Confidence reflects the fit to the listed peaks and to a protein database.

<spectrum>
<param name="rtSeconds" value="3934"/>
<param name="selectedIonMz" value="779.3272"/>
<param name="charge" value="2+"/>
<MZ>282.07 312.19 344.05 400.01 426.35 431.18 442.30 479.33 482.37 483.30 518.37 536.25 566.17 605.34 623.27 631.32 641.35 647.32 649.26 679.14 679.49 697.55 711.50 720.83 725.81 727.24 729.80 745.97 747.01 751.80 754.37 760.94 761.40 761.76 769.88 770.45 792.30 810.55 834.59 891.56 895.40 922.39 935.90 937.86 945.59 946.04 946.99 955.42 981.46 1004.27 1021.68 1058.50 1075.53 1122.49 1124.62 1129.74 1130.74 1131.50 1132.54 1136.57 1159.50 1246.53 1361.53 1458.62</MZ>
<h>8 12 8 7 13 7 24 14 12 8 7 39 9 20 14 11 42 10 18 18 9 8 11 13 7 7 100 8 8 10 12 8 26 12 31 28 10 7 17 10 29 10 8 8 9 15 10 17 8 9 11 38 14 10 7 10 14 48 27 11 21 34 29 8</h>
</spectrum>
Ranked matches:
1. VPDSTYDMIGGC(+57.02)DK - 99%
Modified residues: carbamidomethylation on C12; Chemical formula: C64H100N16O25S2; Calculated monoisotopic mass: 1556.6487 Da; Intensity explained: 40%; Bonds covered: 10 of 13; Measured neutral mass: 1556.640 Da; Order not fixed by the main ion series: D7-M8, C12-K14
Marked peaks: 479.33 (y4), 536.25 (y5), 649.26 (y6), 895.40 (y8), 1058.50 (y9), 1159.50 (y10), 1246.53 (y11), 1361.53 (y12), 1458.62 (y13), 729.80 (y13(2+)), 312.19 (b3), 1136.57 (b11), 518.37 (y5-H2O), 631.32 (y6-H2O), 482.37 (b5-H2O), 769.88 (parent-H2O(2+))

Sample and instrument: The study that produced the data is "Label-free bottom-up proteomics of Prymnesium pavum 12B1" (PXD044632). The sample was prepared from Prymnesium parvum. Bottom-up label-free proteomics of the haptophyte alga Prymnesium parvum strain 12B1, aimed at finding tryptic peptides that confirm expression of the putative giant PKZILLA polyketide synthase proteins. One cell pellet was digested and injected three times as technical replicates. Conditions of this sample: strain: 12B1; material: lyophilized cell pellet; extract: tryptic peptides (urea/SDS lysate). The digest was prepared with trypsin. Peptides were fragmented with CID and the spectra were recorded on Orbitrap Fusion. Fragment masses are of low resolution, good to about 0.5 m/z.